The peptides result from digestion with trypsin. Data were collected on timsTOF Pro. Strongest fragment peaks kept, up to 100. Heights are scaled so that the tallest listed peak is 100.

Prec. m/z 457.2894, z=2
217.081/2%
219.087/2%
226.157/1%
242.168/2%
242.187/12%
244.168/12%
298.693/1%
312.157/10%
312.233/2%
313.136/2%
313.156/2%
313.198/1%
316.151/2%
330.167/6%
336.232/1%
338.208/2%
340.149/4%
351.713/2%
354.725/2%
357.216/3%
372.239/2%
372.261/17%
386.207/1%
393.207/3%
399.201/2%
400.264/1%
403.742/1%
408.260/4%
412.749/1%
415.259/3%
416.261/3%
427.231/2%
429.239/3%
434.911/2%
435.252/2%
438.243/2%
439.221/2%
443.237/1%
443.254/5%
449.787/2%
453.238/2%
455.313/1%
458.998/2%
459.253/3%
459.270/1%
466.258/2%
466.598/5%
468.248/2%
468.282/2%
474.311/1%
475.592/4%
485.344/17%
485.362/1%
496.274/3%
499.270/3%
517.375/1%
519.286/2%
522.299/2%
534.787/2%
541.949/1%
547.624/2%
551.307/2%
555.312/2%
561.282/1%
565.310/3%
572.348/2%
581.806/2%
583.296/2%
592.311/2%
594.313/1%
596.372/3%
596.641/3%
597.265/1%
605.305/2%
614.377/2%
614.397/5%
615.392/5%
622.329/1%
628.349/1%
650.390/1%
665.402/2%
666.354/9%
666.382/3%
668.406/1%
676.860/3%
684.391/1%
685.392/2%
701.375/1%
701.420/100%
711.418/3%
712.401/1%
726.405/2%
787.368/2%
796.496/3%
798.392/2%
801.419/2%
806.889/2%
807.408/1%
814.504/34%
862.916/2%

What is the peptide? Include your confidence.
VLSELKPK (prob. 99%)

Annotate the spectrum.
{"y2": 244.168, "y3": 372.261, "y4": 485.344, "y5": 614.397, "y6": 701.420, "y7": 814.504, "b4": 429.239, "y2-H2O": 226.157, "y5-H2O": 596.372, "y5-H2O(2+)": 298.693, "y6-NH3": 684.391, "y7-H2O": 796.496, "internal-SE": 217.081, "internal-LK": 242.187, "internal-LSE-H2O": 312.157, "internal-LSE": 330.167, "internal-LSEL": 443.254, "internal-ELKP": 468.282}

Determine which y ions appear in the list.
y2, y3, y4, y5, y6 and y7.

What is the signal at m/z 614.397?
mz=614.397; ion=y5; description=the last 5 residues (ELKPK), charge 1+

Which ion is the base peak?
That peak, m/z 701.420, is y6: the last 6 residues (SELKPK), charge 1+.